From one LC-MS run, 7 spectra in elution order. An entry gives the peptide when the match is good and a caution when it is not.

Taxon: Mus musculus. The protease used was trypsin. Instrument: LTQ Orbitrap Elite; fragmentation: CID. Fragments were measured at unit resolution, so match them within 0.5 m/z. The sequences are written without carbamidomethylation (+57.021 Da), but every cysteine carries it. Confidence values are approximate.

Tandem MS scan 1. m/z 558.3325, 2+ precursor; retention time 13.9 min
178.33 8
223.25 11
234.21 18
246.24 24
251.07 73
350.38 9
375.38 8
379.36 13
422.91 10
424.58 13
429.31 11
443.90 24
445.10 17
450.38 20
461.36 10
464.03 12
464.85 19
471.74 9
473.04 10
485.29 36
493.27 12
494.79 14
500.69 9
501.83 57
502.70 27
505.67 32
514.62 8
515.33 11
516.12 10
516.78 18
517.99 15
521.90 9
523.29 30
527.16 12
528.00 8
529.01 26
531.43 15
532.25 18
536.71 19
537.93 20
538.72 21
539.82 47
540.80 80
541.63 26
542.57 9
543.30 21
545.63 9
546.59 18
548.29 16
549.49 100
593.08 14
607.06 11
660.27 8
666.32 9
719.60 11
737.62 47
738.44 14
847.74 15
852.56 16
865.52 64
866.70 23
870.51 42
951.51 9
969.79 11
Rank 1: LHKAYKEVK (confidence 0.99)
Organism: Mus musculus
Peak labels:
178.33 8 unassigned
223.25 11 a2+
234.21 18 unassigned
246.24 24 y2+
251.07 73 b2+
350.38 9 unassigned
375.38 8 y3+
379.36 13 b3+
422.91 10 unassigned
424.58 13 unassigned
429.31 11 unassigned
443.90 24 unassigned
445.10 17 unassigned
450.38 20 b4+
461.36 10 unassigned
464.03 12 unassigned
464.85 19 unassigned
471.74 9 unassigned
473.04 10 unassigned
485.29 36 b8++ or y4-H2O+
493.27 12 unassigned
494.79 14 unassigned
500.69 9 unassigned
501.83 57 y8++
502.70 27 unassigned
505.67 32 unassigned
514.62 8 unassigned
515.33 11 unassigned
516.12 10 unassigned
516.78 18 unassigned
517.99 15 unassigned
521.90 9 unassigned
523.29 30 unassigned
527.16 12 unassigned
528.00 8 unassigned
529.01 26 unassigned
531.43 15 unassigned
532.25 18 unassigned
536.71 19 unassigned
537.93 20 unassigned
538.72 21 unassigned
539.82 47 unassigned
540.80 80 unassigned
541.63 26 unassigned
542.57 9 unassigned
543.30 21 unassigned
545.63 9 unassigned
546.59 18 unassigned
548.29 16 unassigned
549.49 100 precursor-H2O++
593.08 14 unassigned
607.06 11 unassigned
660.27 8 unassigned
666.32 9 y5+
719.60 11 unassigned
737.62 47 y6+
738.44 14 y6+ isotope
847.74 15 unassigned
852.56 16 b7-H2O+
865.52 64 y7+
866.70 23 y7+ isotope
870.51 42 b7+
951.51 9 b8-H2O+
969.79 11 unassigned

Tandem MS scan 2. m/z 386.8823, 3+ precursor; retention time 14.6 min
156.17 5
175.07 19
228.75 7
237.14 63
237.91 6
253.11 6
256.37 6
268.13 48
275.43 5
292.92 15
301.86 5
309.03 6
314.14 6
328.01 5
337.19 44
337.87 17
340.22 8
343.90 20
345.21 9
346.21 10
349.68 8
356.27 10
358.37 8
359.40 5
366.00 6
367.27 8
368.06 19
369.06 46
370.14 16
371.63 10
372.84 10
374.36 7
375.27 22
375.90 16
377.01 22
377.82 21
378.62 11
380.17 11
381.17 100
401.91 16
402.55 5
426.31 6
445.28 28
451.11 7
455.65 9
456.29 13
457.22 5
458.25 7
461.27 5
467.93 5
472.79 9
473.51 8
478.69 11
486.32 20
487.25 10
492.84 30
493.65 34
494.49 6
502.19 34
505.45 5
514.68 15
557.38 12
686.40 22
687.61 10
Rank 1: LRSEAEAARR (confidence 0.99)
Organism: Mus musculus
Peak labels:
156.17 5 unassigned
175.07 19 y1+
228.75 7 unassigned
237.14 63 y4++
237.91 6 unassigned
253.11 6 unassigned
256.37 6 unassigned
268.13 48 y7+++
275.43 5 unassigned
292.92 15 unassigned
301.86 5 y5++
309.03 6 unassigned
314.14 6 unassigned
328.01 5 unassigned
337.19 44 y6++
337.87 17 unassigned
340.22 8 b3-NH3+
343.90 20 b6++
345.21 9 unassigned
346.21 10 unassigned
349.68 8 unassigned
356.27 10 unassigned
358.37 8 unassigned
359.40 5 unassigned
366.00 6 unassigned
367.27 8 unassigned
368.06 19 unassigned
369.06 46 unassigned
370.14 16 unassigned
371.63 10 unassigned
372.84 10 unassigned
374.36 7 unassigned
375.27 22 unassigned
375.90 16 unassigned
377.01 22 unassigned
377.82 21 unassigned
378.62 11 unassigned
380.17 11 unassigned
381.17 100 precursor-H2O+++
401.91 16 y7++
402.55 5 unassigned
426.31 6 unassigned
445.28 28 y8++
451.11 7 unassigned
455.65 9 unassigned
456.29 13 y4-NH3+
457.22 5 y4-NH3+ isotope
458.25 7 unassigned
461.27 5 unassigned
467.93 5 unassigned
472.79 9 unassigned
473.51 8 unassigned
478.69 11 unassigned
486.32 20 b4+
487.25 10 unassigned
492.84 30 b9++
493.65 34 unassigned
494.49 6 unassigned
502.19 34 unassigned
505.45 5 unassigned
514.68 15 unassigned
557.38 12 b5+
686.40 22 b6+
687.61 10 unassigned

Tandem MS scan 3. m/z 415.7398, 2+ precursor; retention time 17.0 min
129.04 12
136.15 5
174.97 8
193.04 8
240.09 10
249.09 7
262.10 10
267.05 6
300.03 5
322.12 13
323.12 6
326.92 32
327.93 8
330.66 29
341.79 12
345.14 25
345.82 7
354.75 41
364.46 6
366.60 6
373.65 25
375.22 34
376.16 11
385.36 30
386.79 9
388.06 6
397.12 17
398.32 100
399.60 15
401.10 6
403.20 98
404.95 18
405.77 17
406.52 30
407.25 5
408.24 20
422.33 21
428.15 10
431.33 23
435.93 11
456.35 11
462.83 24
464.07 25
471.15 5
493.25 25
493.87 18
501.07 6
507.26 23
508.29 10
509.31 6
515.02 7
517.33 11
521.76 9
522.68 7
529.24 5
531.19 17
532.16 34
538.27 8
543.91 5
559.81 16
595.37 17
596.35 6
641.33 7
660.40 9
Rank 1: GLKEVER (confidence 0.35); or EAALAVTR (confidence 0.25)
Peak labels (first sequence):
129.04 12 unassigned
136.15 5 unassigned
174.97 8 y1+
193.04 8 unassigned
240.09 10 unassigned
249.09 7 unassigned
262.10 10 unassigned
267.05 6 unassigned
300.03 5 unassigned
322.12 13 unassigned
323.12 6 unassigned
326.92 32 unassigned
327.93 8 unassigned
330.66 29 y5++
341.79 12 unassigned
345.14 25 unassigned
345.82 7 unassigned
354.75 41 unassigned
364.46 6 unassigned
366.60 6 unassigned
373.65 25 unassigned
375.22 34 unassigned
376.16 11 unassigned
385.36 30 unassigned
386.79 9 unassigned
388.06 6 unassigned
397.12 17 unassigned
398.32 100 unassigned
399.60 15 unassigned
401.10 6 unassigned
403.20 98 y3+
404.95 18 unassigned
405.77 17 unassigned
406.52 30 unassigned
407.25 5 unassigned
408.24 20 unassigned
422.33 21 unassigned
428.15 10 b4+
431.33 23 unassigned
435.93 11 unassigned
456.35 11 unassigned
462.83 24 unassigned
464.07 25 unassigned
471.15 5 unassigned
493.25 25 unassigned
493.87 18 unassigned
501.07 6 unassigned
507.26 23 unassigned
508.29 10 unassigned
509.31 6 unassigned
515.02 7 unassigned
517.33 11 unassigned
521.76 9 unassigned
522.68 7 unassigned
529.24 5 unassigned
531.19 17 unassigned
532.16 34 y4+
538.27 8 unassigned
543.91 5 unassigned
559.81 16 unassigned
595.37 17 unassigned
596.35 6 unassigned
641.33 7 unassigned
660.40 9 y5+

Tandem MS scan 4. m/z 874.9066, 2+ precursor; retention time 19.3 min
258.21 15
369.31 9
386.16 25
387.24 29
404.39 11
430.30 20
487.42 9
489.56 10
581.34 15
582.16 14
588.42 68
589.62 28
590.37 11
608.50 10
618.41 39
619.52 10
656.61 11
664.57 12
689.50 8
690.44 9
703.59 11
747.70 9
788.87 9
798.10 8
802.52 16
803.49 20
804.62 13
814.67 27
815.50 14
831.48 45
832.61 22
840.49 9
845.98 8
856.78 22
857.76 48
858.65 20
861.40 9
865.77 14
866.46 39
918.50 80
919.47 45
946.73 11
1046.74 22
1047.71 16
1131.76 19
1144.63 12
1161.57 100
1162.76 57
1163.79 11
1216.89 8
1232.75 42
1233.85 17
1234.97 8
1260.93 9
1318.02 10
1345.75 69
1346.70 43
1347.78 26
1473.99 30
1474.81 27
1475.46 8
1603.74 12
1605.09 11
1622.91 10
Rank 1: SSSRAEANDQDAIQEK (confidence 0.99)
Organism: Mus musculus
Peak labels:
258.21 15 y2-H2O+
369.31 9 unassigned
386.16 25 unassigned
387.24 29 y3-NH3+
404.39 11 y3+
430.30 20 unassigned
487.42 9 unassigned
489.56 10 unassigned
581.34 15 b11++
582.16 14 unassigned
588.42 68 y5+
589.62 28 unassigned
590.37 11 unassigned
608.50 10 unassigned
618.41 39 b6+
619.52 10 b6+ isotope
656.61 11 unassigned
664.57 12 unassigned
689.50 8 b7+
690.44 9 unassigned
703.59 11 y6+
747.70 9 unassigned
788.87 9 unassigned
798.10 8 unassigned
802.52 16 unassigned
803.49 20 b8+
804.62 13 b8+ isotope
814.67 27 unassigned
815.50 14 unassigned
831.48 45 y7+
832.61 22 y7+ isotope
840.49 9 unassigned
845.98 8 unassigned
856.78 22 unassigned
857.76 48 unassigned
858.65 20 unassigned
861.40 9 unassigned
865.77 14 unassigned
866.46 39 unassigned
918.50 80 b9+
919.47 45 b9+ isotope
946.73 11 unassigned
1046.74 22 unassigned
1047.71 16 unassigned
1131.76 19 y10+
1144.63 12 b11-NH3+
1161.57 100 b11+
1162.76 57 b11+ isotope
1163.79 11 unassigned
1216.89 8 unassigned
1232.75 42 b12+
1233.85 17 b12+ isotope
1234.97 8 unassigned
1260.93 9 unassigned
1318.02 10 unassigned
1345.75 69 b13+
1346.70 43 b13+ isotope
1347.78 26 unassigned
1473.99 30 unassigned
1474.81 27 unassigned
1475.46 8 unassigned
1603.74 12 unassigned
1605.09 11 unassigned
1622.91 10 unassigned

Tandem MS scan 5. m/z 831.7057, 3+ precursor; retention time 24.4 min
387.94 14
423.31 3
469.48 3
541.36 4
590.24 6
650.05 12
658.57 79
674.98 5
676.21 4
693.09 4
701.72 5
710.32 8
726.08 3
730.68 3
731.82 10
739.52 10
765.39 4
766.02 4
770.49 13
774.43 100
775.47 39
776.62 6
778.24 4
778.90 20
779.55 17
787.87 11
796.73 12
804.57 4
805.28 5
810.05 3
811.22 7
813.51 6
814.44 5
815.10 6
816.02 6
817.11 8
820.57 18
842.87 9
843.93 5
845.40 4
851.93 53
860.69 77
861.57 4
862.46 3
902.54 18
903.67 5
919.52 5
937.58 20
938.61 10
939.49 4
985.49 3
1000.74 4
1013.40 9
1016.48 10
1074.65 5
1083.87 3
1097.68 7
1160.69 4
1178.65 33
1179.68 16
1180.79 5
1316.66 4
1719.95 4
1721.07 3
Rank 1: ATLESPGMDDQAGDTETEALQSAR (confidence 0.60)
Peak labels:
387.94 14 y7++
423.31 3 unassigned
469.48 3 unassigned
541.36 4 unassigned
590.24 6 unassigned
650.05 12 unassigned
658.57 79 unassigned
674.98 5 y13++
676.21 4 unassigned
693.09 4 unassigned
701.72 5 unassigned
710.32 8 unassigned
726.08 3 unassigned
730.68 3 unassigned
731.82 10 unassigned
739.52 10 unassigned
765.39 4 unassigned
766.02 4 unassigned
770.49 13 unassigned
774.43 100 y7+
775.47 39 y7+ isotope
776.62 6 unassigned
778.24 4 unassigned
778.90 20 unassigned
779.55 17 unassigned
787.87 11 unassigned
796.73 12 y15++
804.57 4 unassigned
805.28 5 unassigned
810.05 3 b16++
811.22 7 unassigned
813.51 6 unassigned
814.44 5 unassigned
815.10 6 unassigned
816.02 6 unassigned
817.11 8 unassigned
820.57 18 unassigned
842.87 9 unassigned
843.93 5 unassigned
845.40 4 unassigned
851.93 53 unassigned
860.69 77 b17++
861.57 4 unassigned
862.46 3 unassigned
902.54 18 b9+
903.67 5 b9+ isotope
919.52 5 y17++
937.58 20 unassigned
938.61 10 unassigned
939.49 4 unassigned
985.49 3 unassigned
1000.74 4 unassigned
1013.40 9 unassigned
1016.48 10 unassigned
1074.65 5 unassigned
1083.87 3 unassigned
1097.68 7 unassigned
1160.69 4 unassigned
1178.65 33 unassigned
1179.68 16 unassigned
1180.79 5 unassigned
1316.66 4 unassigned
1719.95 4 unassigned
1721.07 3 unassigned

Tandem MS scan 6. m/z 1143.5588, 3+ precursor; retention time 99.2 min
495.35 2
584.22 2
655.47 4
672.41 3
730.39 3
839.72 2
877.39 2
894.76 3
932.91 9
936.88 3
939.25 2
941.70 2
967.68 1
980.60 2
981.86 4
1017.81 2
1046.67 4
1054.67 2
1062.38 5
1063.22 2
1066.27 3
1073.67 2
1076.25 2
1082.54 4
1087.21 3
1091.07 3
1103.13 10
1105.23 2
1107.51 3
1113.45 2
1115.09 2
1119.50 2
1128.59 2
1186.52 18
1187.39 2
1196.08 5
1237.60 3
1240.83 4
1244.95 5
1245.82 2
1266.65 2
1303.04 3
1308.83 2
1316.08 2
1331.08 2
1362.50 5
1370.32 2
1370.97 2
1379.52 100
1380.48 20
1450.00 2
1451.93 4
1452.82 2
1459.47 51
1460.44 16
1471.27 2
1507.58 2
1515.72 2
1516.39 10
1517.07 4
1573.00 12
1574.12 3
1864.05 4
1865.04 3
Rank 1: AAAANLCPGDVILAIDGFGTESMTHADAQDRIK (confidence 0.90)
Organism: Mus musculus
Peak labels:
495.35 2 b6-NH3+
584.22 2 unassigned
655.47 4 unassigned
672.41 3 b7+
730.39 3 y6+
839.72 2 unassigned
877.39 2 unassigned
894.76 3 unassigned
932.91 9 y17++
936.88 3 unassigned
939.25 2 unassigned
941.70 2 unassigned
967.68 1 unassigned
980.60 2 unassigned
981.86 4 unassigned
1017.81 2 unassigned
1046.67 4 y19++
1054.67 2 unassigned
1062.38 5 unassigned
1063.22 2 unassigned
1066.27 3 unassigned
1073.67 2 unassigned
1076.25 2 unassigned
1082.54 4 unassigned
1087.21 3 unassigned
1091.07 3 unassigned
1103.13 10 unassigned
1105.23 2 unassigned
1107.51 3 unassigned
1113.45 2 unassigned
1115.09 2 unassigned
1119.50 2 unassigned
1128.59 2 unassigned
1186.52 18 y22-H2O++ or y22-NH3++
1187.39 2 unassigned
1196.08 5 unassigned
1237.60 3 unassigned
1240.83 4 unassigned
1244.95 5 y23++
1245.82 2 unassigned
1266.65 2 unassigned
1303.04 3 unassigned
1308.83 2 unassigned
1316.08 2 unassigned
1331.08 2 unassigned
1362.50 5 unassigned
1370.32 2 unassigned
1370.97 2 unassigned
1379.52 100 y26++
1380.48 20 unassigned
1450.00 2 unassigned
1451.93 4 unassigned
1452.82 2 unassigned
1459.47 51 y27++
1460.44 16 unassigned
1471.27 2 unassigned
1507.58 2 unassigned
1515.72 2 unassigned
1516.39 10 unassigned
1517.07 4 unassigned
1573.00 12 y29++
1574.12 3 unassigned
1864.05 4 y17+
1865.04 3 y17+ isotope

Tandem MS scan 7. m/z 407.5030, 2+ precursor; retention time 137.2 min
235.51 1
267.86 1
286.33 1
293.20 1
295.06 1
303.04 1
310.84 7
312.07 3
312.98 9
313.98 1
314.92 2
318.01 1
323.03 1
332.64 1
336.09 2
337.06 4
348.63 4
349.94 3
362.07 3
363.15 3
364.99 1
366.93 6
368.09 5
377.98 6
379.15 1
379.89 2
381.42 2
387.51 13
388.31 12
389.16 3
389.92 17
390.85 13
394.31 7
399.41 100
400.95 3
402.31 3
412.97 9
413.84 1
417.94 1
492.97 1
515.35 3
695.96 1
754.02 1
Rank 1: unassigned